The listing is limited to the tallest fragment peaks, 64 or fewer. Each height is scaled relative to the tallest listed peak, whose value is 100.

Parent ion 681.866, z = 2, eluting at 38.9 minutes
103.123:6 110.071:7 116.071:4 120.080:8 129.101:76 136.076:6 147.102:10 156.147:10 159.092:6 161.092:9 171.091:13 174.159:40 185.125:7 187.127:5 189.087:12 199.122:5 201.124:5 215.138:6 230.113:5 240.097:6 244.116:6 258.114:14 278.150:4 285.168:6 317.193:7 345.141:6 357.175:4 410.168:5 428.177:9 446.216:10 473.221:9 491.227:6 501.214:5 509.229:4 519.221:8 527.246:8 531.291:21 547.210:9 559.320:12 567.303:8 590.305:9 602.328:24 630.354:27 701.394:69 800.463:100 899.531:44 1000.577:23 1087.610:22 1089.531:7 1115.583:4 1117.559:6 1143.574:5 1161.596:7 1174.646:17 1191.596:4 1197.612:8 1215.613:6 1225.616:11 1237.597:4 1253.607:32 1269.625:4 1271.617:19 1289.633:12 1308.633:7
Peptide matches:
1. TSSSTVVAALEAAR (99%)
Formula: C56H99N17O22; Monoisotopic mass: 1361.7151 Da; Matched intensity: 40%; Bonds covered: 9 of 13; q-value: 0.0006; Precursor neutral mass: 1361.717 Da; Peptide ends: one end was not made by the enzyme; Order not shown by the fragments: T1-S2, L10-E11, A12-R14
What each peak is: y8 (800.463) | y7 (701.394) | y9 (899.531) | y6 (630.354) | y10 (1000.577) | y11 (1087.610) | y12 (1174.646) | y5 (559.320) | b2 (189.087) | a2 (161.092) | y3 (317.193) | b4-H2O (345.141) | internal-TV (201.124)

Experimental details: Digestion of the proteins employed trypsin.